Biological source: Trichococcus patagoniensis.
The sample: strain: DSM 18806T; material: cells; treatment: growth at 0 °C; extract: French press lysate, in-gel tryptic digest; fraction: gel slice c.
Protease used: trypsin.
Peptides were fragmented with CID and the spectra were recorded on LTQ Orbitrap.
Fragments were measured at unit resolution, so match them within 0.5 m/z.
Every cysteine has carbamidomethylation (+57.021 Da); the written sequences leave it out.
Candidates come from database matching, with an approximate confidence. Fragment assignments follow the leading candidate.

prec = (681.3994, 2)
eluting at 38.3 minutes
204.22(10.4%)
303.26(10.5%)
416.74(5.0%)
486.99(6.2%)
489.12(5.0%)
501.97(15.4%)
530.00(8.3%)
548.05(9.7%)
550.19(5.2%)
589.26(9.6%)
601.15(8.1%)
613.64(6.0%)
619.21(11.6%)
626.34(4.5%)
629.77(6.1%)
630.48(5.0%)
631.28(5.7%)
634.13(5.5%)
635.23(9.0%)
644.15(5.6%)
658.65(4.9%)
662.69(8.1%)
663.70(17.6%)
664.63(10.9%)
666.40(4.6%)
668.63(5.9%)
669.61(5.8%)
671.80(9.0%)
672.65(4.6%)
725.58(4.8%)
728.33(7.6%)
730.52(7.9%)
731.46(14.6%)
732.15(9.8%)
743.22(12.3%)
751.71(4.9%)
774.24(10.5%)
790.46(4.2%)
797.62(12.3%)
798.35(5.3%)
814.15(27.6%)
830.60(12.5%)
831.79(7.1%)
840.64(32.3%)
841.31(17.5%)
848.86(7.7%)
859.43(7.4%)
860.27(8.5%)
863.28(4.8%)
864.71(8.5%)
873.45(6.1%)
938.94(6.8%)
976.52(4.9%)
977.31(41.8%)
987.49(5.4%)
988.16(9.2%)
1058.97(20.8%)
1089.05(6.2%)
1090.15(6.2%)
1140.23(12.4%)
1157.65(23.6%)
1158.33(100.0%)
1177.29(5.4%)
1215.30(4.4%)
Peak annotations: 501.97 [y5]; 743.22 [y7]; 814.15 [y8]; 977.31 [y9]; 489.12 [y9++]; 1177.29 [y11]; 589.26 [y11++]; 548.05 [b5]; 619.21 [b6]; 732.15 [b7]; 860.27 [b8]; 988.16 [b9]; 1158.33 [b11]; 1215.30 [b12]; 530.00 [b5-H2O]; 601.15 [b6-H2O]
What it could be:
* ALSIYAIQQAVGK 99%
Modifications: none | Chemical formula: C62H104N16O18 | Calculated mass: 1360.7715 Da | Error: +9.4 ppm | Intensity explained: 41% | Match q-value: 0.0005 | Species: Trichococcus patagoniensis